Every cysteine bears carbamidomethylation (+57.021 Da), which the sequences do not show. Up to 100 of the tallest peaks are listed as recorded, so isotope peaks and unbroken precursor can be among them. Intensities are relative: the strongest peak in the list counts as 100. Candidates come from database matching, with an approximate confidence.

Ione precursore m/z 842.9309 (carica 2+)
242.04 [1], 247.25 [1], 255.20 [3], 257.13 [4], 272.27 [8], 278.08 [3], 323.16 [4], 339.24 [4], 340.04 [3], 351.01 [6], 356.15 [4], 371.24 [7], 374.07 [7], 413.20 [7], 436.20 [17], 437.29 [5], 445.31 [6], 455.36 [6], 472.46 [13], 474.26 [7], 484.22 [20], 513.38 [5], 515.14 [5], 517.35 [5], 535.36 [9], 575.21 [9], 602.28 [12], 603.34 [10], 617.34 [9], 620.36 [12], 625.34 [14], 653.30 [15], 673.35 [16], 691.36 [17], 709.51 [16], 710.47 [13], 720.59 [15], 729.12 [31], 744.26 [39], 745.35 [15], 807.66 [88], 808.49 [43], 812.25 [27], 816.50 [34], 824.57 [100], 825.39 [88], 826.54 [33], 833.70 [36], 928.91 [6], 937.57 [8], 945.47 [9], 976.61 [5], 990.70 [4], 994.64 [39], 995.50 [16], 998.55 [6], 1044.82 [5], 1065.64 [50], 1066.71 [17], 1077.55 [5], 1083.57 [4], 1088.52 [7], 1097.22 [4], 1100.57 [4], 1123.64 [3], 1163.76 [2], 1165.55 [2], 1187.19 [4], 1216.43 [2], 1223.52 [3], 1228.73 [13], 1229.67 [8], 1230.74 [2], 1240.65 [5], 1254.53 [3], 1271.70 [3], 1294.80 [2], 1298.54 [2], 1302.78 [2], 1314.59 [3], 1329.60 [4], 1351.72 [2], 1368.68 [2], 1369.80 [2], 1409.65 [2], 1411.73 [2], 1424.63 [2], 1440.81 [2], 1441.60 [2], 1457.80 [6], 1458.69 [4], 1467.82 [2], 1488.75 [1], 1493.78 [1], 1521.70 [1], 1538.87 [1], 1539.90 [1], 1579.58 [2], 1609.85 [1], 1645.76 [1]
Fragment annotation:
339.24: b3-NH3+
356.15: b3+
445.31: y4+
602.28: b5-H2O+
620.36: b5+
673.35: b6-H2O+
691.36: b6+
709.51: y6+
720.59: y13-H2O++ or a7+
833.70: precursor-H2O++
937.57: y8+
994.64: y9+
995.50: y9+ isotope
1065.64: y10+
1066.71: y10+ isotope
1077.55: b10+
1223.52: b11-NH3+
1228.73: y11+
1229.67: y11+ isotope
1240.65: b11+
1329.60: y12+
1351.72: b12-NH3+
1368.68: b12+
1369.80: b12+ isotope
1440.81: y13-NH3+
1457.80: y13+
1458.69: y13+ isotope
1467.82: b13+
1538.87: b14+
1539.90: b14+ isotope
Interpretation: VQQTYAGVETYQVAK - almost certain
Formula: C75H117N19O25
Monoisotopic mass: 1683.8468 Da
Bonds covered: 12 of 14
Source protein: Kinesin-like protein KIP3 (KIP3, P53086)
Residues: 503-517
Observed mass: 1683.847 Da
Order taken from the database: V1-Q2, V8-E9

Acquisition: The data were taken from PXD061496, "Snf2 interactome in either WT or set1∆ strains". The sample comes from Saccharomyces cerevisiae. Conditions of this sample: material: Snf2-GFP affinity purification; extract: GFP nanobody pull-down, in-gel trypsin digest. The peptides come from proteins digested with trypsin. Run on Orbitrap Fusion. Low-resolution MS/MS; allow 0.5 m/z on fragment masses.